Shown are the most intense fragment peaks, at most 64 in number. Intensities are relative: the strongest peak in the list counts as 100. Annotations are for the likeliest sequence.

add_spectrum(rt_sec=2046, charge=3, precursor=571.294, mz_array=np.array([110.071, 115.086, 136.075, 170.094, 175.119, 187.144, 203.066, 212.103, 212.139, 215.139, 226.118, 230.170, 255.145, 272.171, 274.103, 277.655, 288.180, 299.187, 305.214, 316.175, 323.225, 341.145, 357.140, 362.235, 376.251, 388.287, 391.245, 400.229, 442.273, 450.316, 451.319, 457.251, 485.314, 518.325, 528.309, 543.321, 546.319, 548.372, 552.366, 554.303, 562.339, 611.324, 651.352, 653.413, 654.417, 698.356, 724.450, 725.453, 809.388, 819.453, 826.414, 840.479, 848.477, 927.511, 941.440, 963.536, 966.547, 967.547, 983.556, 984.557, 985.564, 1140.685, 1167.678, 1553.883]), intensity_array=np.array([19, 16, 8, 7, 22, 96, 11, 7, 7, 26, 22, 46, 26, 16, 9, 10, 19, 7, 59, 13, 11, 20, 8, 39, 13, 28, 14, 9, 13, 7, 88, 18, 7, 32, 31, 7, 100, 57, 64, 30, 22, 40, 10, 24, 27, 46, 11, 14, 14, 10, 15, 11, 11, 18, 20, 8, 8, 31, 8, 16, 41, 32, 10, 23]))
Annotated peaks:
  175.12 y1
  272.17 y2
  400.23 y4
  457.25 y5
  554.30 y6
  277.66 y6++
  611.32 y7
  698.36 y8
  826.41 y9
  941.44 y10
  362.24 b1
  546.32 b3
  255.15 y2-NH3
  809.39 y9-NH3
  528.31 b3-H2O
  518.33 a3
  212.10 int GPG
  226.12 int GAP
  341.15 int PQD
  305.21 intact tag
Proposed peptide: [TMTpro]-GPSPQDQSGPGGAPR, probability 99%
PTMs: a TMTpro tag on the N-terminus | Calculated mass: 1710.8610 Da | Intensity explained: 38% | Backbone bonds with an ion: 11 of 14 | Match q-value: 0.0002 | From protein: Putative lipid scramblase CLPTM1 (Clptm1, Q8VBZ3) | Measured neutral mass: 1710.860 Da | Order not fixed by the main ion series: P2-S3, P4-Q5, G12-A13

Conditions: Organism of origin: Mus musculus. Experimental condition: material: chondrocytes; extract: total protein (unenriched); fraction: 03. Enzyme used for proteolysis: trypsin. These spectra were measured on Orbitrap Fusion Lumos.